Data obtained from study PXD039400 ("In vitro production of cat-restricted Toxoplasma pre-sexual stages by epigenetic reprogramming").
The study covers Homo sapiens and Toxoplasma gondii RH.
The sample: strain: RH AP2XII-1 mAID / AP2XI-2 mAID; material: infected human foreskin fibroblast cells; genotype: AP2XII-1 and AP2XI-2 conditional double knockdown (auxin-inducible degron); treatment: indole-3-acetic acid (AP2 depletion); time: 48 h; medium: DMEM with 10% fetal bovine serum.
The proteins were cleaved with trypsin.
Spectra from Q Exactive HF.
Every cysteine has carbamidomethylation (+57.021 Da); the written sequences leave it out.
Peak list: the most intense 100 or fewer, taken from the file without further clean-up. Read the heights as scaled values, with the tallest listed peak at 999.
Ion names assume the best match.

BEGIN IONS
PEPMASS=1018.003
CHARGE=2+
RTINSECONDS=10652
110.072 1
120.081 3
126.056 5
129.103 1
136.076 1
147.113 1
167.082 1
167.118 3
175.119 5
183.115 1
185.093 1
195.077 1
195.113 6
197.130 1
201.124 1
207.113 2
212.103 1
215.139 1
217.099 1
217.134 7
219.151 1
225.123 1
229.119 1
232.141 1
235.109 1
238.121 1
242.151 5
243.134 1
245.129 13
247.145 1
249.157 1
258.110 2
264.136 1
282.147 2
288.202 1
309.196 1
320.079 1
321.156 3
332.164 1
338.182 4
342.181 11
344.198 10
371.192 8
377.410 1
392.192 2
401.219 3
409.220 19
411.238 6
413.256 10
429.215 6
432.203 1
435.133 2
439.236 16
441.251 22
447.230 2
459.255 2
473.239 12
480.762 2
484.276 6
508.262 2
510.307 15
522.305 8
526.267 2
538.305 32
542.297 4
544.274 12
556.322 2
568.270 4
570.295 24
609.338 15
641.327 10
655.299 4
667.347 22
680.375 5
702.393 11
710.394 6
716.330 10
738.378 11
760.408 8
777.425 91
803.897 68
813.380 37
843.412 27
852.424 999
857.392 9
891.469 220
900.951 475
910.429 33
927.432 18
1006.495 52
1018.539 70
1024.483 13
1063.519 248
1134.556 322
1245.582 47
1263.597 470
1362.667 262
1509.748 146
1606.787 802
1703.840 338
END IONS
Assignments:
imm(F)	120.081
imm(Y)	136.076
internal-SP-H2O	167.082
internal-PP-CO	167.118
y1	175.119
internal-SP	185.093
internal-PP	195.113
internal-SI	201.124
a2	207.113
internal-NP	212.103
b2-H2O	217.099
internal-PF-CO	217.134
internal-FV-CO	219.151
internal-VE	229.119
b2	235.109
internal-PF	245.129
internal-FV	247.145
internal-EAG	258.110
internal-SPP-H2O	264.136
internal-SPP	282.147
y2-NH3	321.156
b3	332.164
y2	338.182
internal-PPF	342.181
internal-PFV	344.198
y3-NH3	392.192
a4	401.219
y3	409.220
b4	429.215
internal-PPPF	439.236
internal-PPFV	441.251
internal-PFVE	473.239
y4	522.305
b5	526.267
internal-PPPFV	538.305
internal-PFVEA	544.274
internal-PPFVE	570.295
y5	609.338
internal-PPFVEA	641.327
internal-PPPFVE	667.347
y6	680.375
y7	777.425
y15^2+	803.897
y16-H2O^2+	843.412
y16^2+	852.424
y8	891.469
y17^2+	900.951
y9	1006.495
y10	1063.519
y11	1134.556
y12-H2O	1245.582
y12	1263.597
y13	1362.667
y14	1509.748
y15	1606.787
y16	1703.840
Candidate sequences:
- FSPPPFVEAGDNPASIAYR [confident, 99%]
Modified residues: none
Calculated monoisotopic mass: 2033.9847 Da
Backbone bonds with an ion: 17 of 18
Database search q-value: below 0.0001
Protein: Eukaryotic translation initiation factor 3 subunit 7 (TGVEG_317720B, V4YY60)
Residues: 38-56
Species: Toxoplasma gondii